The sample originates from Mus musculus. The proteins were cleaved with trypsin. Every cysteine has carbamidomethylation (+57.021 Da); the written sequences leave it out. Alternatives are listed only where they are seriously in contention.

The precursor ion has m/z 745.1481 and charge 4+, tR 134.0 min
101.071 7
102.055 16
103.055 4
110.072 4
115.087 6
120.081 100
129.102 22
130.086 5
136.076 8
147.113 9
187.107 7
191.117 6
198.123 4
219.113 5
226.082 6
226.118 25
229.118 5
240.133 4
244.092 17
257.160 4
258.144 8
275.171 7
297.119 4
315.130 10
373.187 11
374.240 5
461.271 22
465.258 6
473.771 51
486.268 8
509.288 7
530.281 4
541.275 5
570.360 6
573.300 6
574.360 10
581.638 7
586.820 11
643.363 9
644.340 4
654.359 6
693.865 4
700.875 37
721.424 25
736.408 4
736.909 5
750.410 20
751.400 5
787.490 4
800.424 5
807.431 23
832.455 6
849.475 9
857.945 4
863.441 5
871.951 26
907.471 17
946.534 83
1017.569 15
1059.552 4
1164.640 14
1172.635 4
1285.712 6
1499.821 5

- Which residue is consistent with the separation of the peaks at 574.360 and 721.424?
  Between the peaks lies a gap of 147.064, matching phenylalanine (F), for which the residue mass is 147.068.

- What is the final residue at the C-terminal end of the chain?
  K = lysine.

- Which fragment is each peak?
  147.113  y1
275.171  y2
374.240  y3
461.271  y4
574.360  y5
721.424  y6
849.475  y7
946.534  y8
473.771  y8++
1017.569  y9
509.288  y9++
1164.640  y10
257.160  b3
570.360  b6
1059.552  b10
530.281  b10++
1172.635  b11
586.820  b11++
1285.712  b12
643.363  b12++
700.875  b13++
1499.821  b14
750.410  b14++
807.431  b15++
871.951  b16++
581.638  b16+++
907.471  b17++
129.102  y1-H2O
130.086  y1-NH3
258.144  y2-NH3
832.455  y7-NH3
465.258  y8-NH3++
240.133  b3-NH3
120.081  b3-H2O++
863.441  b16-NH3++
187.107  internal SV
191.117  internal AF-CO
198.123  internal PQ-CO
219.113  internal AF
226.082  internal NE-H2O
226.118  internal PQ
229.118  internal DL
244.092  internal NE
297.119  internal NEA-H2O
315.130  internal NEA
373.187  internal PQF
486.268  internal PQFL
573.300  internal PQFLS
101.071  Imm-Q
102.055  Imm-E

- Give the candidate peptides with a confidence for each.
    KAGLSLKDMDLIDVNEAFAPQFLSVQK (very high)

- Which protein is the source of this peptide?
  3-ketoacyl-CoA thiolase, mitochondrial (Acaa2, Q8BWT1), residues 306 to 332.

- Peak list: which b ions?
  b3, b6, b10, b11, b12, b13, b14, b15, b16 and b17.

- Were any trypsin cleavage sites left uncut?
  Cleavage was missed after K1 and K7, for a total of 2.

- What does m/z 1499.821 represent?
  Assignment for m/z 1499.821: b14, i.e. the first 14 residues (KAGLSLKDMDLIDV), charge 1+.